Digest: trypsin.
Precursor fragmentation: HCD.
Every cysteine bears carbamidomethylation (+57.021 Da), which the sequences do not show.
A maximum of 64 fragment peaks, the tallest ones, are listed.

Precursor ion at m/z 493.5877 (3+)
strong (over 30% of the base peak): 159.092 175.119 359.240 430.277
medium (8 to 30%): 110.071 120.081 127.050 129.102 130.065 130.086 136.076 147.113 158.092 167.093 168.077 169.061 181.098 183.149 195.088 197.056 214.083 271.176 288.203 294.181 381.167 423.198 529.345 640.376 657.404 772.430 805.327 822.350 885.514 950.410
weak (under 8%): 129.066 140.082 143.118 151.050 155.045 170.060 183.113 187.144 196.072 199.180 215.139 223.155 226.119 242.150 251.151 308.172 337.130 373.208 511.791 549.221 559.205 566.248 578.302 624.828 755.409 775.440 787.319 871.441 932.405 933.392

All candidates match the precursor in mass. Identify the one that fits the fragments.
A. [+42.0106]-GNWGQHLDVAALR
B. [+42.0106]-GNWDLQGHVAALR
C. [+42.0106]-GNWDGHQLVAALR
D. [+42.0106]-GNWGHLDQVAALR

D, that is, [+42.0106]-GNWGHLDQVAALR. For the b and y ions, the match counts are 8 for A, 7 for B, 7 for C and 12 for D.

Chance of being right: 0.99
Matched peaks: y4 = 430.277, y1 = 175.119, imm W = 159.092, y3 = 359.240, y5 = 529.345, y8 = 885.514, y7 = 772.430, int GH = 195.088, imm H = 110.071, y2 = 288.203, y6 = 657.404, b2 = 214.083, int WGH = 381.167, b7-NH3 = 805.327, b7 = 822.350, y2-NH3 = 271.176, y6-NH3 = 640.376, b8 = 950.410, b2-NH3 = 197.056, int GH-CO = 167.093, int GHLD = 423.198, y1-NH3 = 158.092, int HL = 251.151, b8-NH3 = 933.392, y11-NH3++ = 624.828, int GHL = 308.172, b8-H2O = 932.405, int HL-CO = 223.155, b2-H2O = 196.072, y9++ = 511.791, y7-NH3 = 755.409, int VAA = 242.150